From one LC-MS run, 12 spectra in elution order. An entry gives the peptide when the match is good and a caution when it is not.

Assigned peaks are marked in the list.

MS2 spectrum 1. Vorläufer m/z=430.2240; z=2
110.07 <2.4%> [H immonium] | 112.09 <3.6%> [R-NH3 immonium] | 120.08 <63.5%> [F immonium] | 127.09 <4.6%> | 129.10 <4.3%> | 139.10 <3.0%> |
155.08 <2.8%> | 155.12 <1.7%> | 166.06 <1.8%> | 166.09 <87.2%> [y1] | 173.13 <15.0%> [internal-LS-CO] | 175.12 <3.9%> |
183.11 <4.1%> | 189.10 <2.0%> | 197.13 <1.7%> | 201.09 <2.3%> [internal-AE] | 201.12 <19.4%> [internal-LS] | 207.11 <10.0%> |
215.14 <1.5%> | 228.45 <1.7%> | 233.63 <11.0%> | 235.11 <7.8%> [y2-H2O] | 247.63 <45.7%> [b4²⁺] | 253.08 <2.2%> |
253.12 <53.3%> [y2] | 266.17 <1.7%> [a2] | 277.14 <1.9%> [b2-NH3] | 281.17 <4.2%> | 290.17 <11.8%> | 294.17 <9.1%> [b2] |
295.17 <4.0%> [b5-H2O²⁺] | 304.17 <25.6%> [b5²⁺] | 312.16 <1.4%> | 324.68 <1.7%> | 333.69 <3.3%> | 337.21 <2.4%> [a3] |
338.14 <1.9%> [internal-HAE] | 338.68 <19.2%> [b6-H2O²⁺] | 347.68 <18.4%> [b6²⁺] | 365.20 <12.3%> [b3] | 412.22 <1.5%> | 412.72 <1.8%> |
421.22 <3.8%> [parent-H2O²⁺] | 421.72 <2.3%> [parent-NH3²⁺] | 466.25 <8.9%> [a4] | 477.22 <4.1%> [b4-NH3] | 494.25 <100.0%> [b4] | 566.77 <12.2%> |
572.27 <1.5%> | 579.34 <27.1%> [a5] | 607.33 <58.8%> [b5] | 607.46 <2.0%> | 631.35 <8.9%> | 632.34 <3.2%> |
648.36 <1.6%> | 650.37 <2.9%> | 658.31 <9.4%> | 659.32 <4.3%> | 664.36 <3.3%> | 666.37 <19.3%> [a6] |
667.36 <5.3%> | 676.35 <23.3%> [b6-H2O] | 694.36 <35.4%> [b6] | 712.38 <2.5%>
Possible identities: {"RHAELSF": 0.95}
Error: -1.6 ppm
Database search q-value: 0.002
Precursor neutral mass: 858.433 Da
Termini: one end was not made by the enzyme

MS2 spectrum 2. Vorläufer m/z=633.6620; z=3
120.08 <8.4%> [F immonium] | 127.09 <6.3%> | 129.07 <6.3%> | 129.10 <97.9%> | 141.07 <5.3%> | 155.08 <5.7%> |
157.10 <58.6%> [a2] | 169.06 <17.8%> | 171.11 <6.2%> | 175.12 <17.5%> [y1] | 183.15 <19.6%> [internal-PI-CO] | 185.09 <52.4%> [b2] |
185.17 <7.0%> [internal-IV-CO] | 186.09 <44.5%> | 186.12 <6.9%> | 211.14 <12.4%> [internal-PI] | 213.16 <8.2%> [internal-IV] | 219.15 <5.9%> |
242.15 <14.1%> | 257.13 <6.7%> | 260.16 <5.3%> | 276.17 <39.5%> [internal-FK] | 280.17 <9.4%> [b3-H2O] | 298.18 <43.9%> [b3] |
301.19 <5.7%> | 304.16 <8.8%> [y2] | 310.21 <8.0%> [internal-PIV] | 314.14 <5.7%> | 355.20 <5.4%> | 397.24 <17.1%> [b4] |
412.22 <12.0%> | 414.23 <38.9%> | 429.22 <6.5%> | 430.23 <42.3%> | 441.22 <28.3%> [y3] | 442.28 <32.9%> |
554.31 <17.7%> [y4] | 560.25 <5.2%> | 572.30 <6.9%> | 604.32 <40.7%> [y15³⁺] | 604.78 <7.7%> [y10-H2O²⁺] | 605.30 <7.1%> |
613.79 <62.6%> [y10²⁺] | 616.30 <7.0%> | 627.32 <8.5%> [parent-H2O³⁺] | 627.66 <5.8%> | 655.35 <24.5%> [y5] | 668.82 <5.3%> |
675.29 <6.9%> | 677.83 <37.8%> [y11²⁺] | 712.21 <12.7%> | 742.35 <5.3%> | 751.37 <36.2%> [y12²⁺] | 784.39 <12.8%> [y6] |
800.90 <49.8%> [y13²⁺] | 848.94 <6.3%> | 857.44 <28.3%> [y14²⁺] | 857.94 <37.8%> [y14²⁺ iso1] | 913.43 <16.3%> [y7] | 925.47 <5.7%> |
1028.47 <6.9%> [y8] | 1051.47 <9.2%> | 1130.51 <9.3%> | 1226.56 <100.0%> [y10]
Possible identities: {"SPIVFKPTDEETIHER isolated at M+1": 0.99}
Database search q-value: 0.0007
Precursor neutral mass: 1897.964 Da (M+1 peak)

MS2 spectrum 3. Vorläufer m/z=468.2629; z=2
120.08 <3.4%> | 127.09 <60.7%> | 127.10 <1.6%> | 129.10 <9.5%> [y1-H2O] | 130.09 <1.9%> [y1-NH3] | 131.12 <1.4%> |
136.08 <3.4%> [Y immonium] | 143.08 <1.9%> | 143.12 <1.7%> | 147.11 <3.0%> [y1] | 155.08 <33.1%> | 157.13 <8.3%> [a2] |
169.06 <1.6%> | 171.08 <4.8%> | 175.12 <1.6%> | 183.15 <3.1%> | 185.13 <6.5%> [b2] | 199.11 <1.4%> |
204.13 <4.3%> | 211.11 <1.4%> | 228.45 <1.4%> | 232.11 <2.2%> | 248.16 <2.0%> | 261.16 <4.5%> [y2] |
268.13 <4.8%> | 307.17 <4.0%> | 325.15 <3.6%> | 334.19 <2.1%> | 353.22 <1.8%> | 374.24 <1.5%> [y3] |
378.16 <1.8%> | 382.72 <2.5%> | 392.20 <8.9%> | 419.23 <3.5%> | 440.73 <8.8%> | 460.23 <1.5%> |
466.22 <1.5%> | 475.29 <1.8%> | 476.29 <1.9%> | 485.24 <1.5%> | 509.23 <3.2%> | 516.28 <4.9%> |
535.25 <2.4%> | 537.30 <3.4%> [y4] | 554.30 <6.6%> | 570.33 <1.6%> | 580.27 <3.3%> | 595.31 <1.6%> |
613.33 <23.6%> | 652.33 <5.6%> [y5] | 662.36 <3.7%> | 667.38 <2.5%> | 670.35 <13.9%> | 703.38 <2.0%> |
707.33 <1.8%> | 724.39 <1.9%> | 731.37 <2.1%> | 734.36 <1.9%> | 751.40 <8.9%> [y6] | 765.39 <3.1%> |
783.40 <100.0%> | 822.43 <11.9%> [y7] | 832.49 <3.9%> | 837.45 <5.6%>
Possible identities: {"IAVDYLNK": 0.90}
Error: -1.2 ppm
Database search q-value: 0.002
Precursor neutral mass: 934.511 Da
Termini: one end was not made by the enzyme

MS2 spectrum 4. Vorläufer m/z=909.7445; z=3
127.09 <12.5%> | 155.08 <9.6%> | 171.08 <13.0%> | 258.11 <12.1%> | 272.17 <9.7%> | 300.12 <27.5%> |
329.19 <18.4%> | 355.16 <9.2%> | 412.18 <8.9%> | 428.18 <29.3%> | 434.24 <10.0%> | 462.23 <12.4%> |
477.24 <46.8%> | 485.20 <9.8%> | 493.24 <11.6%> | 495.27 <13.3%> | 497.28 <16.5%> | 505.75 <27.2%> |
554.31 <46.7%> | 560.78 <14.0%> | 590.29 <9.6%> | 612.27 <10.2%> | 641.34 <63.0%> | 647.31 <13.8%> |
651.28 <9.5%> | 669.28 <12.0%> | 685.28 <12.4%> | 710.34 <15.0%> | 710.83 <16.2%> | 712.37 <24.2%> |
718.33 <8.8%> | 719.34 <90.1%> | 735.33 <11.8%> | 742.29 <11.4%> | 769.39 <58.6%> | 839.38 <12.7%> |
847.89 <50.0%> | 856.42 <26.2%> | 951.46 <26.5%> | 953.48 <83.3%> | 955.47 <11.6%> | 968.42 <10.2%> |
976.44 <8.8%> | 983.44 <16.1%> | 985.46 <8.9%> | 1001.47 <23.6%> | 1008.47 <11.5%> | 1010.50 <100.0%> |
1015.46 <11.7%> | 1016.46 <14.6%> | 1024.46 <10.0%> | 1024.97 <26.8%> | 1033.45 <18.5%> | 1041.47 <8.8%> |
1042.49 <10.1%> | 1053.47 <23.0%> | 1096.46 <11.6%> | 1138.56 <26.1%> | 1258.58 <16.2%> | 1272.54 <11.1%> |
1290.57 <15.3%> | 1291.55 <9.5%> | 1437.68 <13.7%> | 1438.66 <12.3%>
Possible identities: none found
Precursor neutral mass: 2726.212 Da

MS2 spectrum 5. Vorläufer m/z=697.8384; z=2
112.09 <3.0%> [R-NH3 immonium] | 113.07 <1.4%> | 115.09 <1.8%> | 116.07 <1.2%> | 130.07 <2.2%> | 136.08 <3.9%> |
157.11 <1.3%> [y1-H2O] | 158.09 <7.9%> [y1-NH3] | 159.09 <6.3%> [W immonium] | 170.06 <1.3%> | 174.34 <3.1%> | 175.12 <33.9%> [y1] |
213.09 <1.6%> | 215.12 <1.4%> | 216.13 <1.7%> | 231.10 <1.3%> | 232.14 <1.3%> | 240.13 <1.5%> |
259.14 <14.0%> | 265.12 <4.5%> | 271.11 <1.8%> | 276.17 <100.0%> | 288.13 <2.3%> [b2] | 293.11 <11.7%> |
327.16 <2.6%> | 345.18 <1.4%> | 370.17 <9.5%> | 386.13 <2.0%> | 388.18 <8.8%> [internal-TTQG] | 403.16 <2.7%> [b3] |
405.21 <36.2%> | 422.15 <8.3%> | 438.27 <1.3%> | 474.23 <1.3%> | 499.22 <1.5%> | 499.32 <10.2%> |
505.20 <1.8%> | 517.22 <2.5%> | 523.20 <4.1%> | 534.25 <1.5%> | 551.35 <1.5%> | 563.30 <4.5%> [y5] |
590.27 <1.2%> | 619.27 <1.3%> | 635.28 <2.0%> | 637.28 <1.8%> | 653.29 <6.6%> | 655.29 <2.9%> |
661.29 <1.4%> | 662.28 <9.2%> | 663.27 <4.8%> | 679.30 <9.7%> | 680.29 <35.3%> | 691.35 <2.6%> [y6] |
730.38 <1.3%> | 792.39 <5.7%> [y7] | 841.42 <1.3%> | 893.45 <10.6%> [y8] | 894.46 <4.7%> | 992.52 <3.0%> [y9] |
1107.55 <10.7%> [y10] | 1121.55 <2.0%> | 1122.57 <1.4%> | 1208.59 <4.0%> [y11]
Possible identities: {"WTDVTTQGSMIR": 0.99}
Error: -2.7 ppm
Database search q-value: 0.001
Precursor neutral mass: 1393.662 Da
Termini: one end was not made by the enzyme

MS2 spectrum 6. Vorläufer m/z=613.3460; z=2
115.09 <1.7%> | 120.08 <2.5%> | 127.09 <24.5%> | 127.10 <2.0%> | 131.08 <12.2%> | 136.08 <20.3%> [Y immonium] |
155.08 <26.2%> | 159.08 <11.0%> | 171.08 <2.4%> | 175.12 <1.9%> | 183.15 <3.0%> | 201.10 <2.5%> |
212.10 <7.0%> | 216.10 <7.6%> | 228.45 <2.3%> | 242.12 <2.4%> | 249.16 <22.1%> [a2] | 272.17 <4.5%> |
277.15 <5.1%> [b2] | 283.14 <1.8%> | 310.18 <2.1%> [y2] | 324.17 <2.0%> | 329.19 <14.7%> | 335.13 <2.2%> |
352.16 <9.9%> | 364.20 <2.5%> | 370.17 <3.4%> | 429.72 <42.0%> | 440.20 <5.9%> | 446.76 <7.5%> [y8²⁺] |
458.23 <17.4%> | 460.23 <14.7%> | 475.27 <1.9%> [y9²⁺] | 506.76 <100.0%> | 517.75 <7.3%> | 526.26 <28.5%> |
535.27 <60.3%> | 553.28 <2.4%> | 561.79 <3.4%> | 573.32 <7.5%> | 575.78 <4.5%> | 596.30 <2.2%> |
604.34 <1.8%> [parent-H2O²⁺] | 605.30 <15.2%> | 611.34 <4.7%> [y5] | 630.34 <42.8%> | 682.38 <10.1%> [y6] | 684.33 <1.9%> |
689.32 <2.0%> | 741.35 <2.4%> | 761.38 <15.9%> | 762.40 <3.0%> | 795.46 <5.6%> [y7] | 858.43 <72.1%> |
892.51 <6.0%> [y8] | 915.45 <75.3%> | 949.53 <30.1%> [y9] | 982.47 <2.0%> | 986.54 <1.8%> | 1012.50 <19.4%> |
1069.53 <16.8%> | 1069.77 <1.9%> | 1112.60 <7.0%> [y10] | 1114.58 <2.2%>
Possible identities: {"IYGPIASTIYK": 0.90}
Error: +1.6 ppm
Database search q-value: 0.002
Precursor neutral mass: 1224.677 Da
Termini: one end was not made by the enzyme

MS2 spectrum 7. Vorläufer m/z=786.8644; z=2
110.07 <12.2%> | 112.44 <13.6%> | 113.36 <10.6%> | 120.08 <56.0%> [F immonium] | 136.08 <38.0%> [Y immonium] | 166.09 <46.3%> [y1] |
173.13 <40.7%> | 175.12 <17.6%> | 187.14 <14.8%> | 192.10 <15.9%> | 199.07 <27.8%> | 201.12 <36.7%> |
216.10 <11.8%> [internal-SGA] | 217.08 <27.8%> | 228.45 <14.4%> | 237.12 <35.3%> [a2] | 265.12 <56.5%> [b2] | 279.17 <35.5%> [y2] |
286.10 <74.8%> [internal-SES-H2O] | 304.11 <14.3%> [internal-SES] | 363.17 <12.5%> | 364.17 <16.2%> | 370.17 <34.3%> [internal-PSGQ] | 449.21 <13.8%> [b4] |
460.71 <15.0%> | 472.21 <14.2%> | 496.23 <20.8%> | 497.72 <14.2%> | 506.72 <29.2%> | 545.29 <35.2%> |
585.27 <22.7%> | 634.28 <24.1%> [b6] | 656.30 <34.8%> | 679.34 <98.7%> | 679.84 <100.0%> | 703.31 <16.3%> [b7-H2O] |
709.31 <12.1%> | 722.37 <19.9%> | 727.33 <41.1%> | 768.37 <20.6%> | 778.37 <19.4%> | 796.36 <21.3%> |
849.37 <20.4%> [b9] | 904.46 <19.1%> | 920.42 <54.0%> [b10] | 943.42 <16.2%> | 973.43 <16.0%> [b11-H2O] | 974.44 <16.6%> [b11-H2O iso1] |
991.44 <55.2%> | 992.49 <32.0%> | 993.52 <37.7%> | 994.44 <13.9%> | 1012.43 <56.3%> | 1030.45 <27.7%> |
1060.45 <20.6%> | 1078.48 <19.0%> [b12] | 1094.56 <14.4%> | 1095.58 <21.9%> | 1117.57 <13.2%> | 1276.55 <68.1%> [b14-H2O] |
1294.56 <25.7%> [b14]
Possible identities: {"YTPSGQSGAAASESLF": 0.99}
Error: +2.5 ppm
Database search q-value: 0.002
Precursor neutral mass: 1571.714 Da
Termini: one end was not made by the enzyme

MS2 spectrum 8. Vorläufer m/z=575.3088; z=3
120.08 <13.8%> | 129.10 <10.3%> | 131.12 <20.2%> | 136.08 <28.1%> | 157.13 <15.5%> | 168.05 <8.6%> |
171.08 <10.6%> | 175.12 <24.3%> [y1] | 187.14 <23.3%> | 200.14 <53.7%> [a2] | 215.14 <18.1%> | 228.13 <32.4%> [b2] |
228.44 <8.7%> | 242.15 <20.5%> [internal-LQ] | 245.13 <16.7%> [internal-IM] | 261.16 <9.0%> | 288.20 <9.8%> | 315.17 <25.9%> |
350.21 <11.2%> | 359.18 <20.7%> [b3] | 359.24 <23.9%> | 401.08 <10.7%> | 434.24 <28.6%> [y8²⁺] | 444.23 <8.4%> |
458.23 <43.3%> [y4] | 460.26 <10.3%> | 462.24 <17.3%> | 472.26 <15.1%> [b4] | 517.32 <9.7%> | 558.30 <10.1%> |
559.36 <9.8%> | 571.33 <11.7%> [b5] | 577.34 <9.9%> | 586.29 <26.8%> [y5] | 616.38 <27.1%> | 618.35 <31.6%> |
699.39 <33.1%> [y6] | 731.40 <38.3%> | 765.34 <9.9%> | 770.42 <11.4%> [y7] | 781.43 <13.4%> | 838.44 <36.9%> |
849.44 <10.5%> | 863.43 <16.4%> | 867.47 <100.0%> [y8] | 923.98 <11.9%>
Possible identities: {"NIMLVASQPALQGPER": 0.99}
Error: -2.4 ppm
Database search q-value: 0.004
Precursor neutral mass: 1722.905 Da
Termini: one end was not made by the enzyme

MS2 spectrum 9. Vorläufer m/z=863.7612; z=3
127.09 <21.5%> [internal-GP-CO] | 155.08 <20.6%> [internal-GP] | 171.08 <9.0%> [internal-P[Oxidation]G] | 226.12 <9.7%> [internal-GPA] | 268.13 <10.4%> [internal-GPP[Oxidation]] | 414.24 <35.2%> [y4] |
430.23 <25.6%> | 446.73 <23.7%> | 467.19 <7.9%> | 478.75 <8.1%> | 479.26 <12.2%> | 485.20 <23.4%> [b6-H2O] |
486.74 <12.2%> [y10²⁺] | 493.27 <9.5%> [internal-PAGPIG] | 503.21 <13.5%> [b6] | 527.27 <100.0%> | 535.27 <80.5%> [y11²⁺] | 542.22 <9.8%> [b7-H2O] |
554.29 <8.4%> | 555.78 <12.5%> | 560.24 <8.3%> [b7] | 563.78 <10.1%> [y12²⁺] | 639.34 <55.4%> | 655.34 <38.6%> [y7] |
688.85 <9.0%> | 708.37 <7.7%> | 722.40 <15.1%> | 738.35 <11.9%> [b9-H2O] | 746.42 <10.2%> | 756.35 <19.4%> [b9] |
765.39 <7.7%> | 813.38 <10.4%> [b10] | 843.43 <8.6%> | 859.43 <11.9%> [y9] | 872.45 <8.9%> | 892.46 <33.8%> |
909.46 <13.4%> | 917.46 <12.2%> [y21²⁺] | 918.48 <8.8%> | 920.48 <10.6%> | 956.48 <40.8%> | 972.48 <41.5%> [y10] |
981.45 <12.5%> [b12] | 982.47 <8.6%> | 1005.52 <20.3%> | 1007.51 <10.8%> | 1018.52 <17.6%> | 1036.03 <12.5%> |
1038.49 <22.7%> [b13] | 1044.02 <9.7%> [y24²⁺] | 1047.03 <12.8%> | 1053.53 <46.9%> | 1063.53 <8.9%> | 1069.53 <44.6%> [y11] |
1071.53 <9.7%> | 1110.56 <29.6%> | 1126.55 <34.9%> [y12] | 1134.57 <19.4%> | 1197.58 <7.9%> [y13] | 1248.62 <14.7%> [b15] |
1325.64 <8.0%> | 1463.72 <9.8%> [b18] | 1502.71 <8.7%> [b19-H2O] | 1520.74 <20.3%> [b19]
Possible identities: {"GSDGSVGPVGPAGPIGSAGPP[Oxidation]GFP[Oxidation]GAP[Oxidation]GPK": 0.30, "something unlisted": 0.70}
Precursor neutral mass: 2588.262 Da

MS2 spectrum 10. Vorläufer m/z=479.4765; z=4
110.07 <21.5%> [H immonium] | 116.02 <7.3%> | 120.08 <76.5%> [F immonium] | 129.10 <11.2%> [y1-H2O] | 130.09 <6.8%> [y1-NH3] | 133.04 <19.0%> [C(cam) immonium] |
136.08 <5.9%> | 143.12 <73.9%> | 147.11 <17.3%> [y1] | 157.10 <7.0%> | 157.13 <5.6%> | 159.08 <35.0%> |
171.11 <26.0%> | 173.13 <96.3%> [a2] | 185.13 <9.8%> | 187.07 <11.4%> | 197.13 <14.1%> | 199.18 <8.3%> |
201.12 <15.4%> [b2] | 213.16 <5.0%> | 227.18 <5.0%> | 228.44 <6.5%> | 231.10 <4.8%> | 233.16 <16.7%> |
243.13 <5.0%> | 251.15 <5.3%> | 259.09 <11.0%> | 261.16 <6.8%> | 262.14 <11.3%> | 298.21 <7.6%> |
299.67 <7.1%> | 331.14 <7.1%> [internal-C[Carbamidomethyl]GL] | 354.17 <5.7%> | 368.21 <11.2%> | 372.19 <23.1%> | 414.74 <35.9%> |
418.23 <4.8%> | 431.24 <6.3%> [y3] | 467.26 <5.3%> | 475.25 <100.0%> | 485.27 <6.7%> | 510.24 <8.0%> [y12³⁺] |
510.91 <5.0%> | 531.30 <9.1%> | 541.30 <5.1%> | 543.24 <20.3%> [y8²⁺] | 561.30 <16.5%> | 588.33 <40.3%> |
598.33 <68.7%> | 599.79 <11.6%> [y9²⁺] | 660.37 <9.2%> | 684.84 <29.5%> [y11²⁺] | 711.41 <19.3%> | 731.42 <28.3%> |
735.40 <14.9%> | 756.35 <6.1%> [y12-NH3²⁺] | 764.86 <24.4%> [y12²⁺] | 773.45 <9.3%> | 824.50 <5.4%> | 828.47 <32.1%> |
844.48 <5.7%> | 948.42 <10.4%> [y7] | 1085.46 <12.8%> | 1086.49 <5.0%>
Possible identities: {"TVDAC[Carbamidomethyl]GLIHC[Carbamidomethyl]IEDFHK": 0.99}
Error: +0.3 ppm
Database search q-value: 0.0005
Precursor neutral mass: 1913.877 Da
Termini: one end was not made by the enzyme

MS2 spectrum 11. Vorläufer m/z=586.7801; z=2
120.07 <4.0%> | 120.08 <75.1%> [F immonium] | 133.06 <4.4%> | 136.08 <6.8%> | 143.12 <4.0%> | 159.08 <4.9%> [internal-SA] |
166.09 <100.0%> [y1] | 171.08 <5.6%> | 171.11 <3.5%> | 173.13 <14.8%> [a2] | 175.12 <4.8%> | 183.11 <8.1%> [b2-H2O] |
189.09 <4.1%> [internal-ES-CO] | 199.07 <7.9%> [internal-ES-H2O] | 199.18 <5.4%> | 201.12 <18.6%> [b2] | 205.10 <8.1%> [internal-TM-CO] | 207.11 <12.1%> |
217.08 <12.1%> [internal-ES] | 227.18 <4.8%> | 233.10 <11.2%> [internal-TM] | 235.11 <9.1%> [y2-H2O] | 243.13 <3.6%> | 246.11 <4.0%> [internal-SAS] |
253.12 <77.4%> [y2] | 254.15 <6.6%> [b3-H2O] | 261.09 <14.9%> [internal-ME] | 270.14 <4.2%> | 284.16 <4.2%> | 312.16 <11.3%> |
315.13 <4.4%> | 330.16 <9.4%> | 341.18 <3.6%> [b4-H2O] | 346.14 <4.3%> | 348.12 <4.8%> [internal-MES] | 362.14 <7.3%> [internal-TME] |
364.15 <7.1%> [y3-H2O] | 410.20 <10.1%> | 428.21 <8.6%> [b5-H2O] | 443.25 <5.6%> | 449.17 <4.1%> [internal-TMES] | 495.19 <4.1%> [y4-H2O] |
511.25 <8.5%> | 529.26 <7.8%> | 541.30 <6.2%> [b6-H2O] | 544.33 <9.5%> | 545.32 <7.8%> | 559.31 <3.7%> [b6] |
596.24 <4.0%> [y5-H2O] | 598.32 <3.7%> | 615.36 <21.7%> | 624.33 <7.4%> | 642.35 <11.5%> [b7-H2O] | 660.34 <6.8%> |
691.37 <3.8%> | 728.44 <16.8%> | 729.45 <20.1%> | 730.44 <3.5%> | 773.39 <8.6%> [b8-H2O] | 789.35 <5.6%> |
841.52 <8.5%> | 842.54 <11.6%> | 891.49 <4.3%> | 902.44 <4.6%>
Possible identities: {"LSASSLTMESF": 0.99}
Error: +2.2 ppm
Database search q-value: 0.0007
Precursor neutral mass: 1171.546 Da
Termini: one end was not made by the enzyme

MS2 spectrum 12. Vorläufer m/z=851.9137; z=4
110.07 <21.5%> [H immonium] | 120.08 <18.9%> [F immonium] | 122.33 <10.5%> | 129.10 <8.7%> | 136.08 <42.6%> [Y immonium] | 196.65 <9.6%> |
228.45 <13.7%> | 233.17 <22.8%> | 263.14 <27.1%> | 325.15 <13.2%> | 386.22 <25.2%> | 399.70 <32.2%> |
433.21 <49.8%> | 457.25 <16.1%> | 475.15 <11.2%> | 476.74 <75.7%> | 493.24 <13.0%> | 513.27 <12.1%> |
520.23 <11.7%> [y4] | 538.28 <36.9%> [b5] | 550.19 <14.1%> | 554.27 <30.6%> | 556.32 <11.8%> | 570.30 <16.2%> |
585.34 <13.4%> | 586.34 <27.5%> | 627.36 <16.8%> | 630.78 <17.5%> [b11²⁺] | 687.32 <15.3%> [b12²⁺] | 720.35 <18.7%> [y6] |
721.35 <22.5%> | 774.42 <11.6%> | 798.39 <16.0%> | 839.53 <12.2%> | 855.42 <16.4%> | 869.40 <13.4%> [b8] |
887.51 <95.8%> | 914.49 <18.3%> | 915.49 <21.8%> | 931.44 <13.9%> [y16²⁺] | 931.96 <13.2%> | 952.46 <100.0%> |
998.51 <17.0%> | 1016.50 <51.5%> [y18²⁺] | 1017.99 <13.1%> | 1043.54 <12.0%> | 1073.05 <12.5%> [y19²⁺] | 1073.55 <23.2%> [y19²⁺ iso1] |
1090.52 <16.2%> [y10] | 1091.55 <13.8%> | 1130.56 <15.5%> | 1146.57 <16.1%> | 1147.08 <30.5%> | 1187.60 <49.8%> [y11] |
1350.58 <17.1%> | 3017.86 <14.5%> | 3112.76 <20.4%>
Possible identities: {"HGMVIPSM[Oxidation]YNNLGLFINHYPN[Deamidated]GVVTVNC[Carbamidomethyl]AR": 0.45, "HGMVIP[Oxidation]SMYNNLGLFINHYPN[Deamidated]GVVTVNC[Carbamidomethyl]AR": 0.20, "HGM[Oxidation]VIPSMYNNLGLFINHYPN[Deamidated]GVVTVNC[Carbamidomethyl]AR": 0.20, "something unlisted": 0.15}
Precursor neutral mass: 3403.626 Da

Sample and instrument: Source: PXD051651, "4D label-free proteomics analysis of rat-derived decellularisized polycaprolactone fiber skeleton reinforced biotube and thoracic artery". The sample was obtained from Rattus norvegicus. The study profiles the proteins in two decellularized rat-derived scaffolds to judge their capacity to induce vascular regeneration as vascular grafts. It compares a decellularized polycaprolactone fiber skeleton reinforced biotube with decellularized thoracic artery using label-free proteomics. The sample was digested using trypsin. For these measurements the instrument was Orbitrap Fusion and fragmentation was done by HCD.